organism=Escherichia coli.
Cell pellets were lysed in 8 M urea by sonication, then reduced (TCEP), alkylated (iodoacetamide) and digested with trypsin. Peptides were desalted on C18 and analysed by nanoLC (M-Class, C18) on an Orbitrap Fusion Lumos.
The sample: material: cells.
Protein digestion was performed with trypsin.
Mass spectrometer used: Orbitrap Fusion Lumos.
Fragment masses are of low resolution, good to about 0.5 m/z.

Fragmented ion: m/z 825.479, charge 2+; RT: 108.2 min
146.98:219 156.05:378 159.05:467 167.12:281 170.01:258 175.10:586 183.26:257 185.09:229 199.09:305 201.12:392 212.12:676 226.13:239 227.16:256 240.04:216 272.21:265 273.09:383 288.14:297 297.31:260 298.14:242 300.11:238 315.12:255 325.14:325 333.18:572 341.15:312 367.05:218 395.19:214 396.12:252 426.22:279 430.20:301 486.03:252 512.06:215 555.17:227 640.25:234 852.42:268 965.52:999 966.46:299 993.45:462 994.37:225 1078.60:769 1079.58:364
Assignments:
m/z 146.98: y1
m/z 333.18: y2
m/z 993.45: b9
m/z 315.12: y2-H2O
m/z 640.25: y5-NH3
m/z 367.05: b3-NH3
m/z 159.05: imm(W)
m/z 994.37: b9 iso1
Proposed peptide: RVQPINTALIPNWK [0.60] / other [0.40]